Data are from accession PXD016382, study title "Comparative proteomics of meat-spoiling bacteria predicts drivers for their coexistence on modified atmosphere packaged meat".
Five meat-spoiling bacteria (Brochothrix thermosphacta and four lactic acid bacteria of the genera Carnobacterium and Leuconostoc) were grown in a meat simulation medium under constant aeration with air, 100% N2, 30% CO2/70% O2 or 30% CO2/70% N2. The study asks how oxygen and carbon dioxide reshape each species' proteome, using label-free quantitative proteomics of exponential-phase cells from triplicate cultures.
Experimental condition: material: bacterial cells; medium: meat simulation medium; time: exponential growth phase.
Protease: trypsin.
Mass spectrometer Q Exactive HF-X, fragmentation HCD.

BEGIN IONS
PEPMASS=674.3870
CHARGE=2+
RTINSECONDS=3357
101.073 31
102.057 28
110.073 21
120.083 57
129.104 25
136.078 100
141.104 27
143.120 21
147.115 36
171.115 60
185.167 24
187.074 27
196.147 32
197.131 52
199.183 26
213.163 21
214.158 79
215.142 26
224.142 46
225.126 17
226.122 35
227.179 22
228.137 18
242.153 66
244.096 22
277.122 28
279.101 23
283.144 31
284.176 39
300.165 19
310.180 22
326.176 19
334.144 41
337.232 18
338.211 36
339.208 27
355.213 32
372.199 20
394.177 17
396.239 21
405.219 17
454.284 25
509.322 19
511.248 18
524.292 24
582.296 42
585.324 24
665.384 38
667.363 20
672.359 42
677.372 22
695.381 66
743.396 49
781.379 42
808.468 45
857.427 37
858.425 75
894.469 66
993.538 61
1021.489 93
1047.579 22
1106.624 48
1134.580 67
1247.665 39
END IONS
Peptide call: QLIVLNLDEYK (0.99)
Mods: none | Calculated monoisotopic mass: 1346.7446 Da | Precursor error: +11.0 ppm | Explained intensity: 33% | Backbone bonds with an ion: 6 of 10 | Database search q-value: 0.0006 | Residues whose order the peaks leave open: Q1-L2, N6-E9
Annotated peaks:
101.073  a1
102.057  immonium E
129.104  y1-H2O
136.078  immonium Y
147.115  y1
214.158  a2
224.142  b2-H2O
225.126  b2-NH3
242.153  b2
310.180  y2
337.232  b3-H2O
338.211  b3-NH3
665.384  p-H2O++
781.379  y6
894.469  y7
993.538  y8
1106.624  y9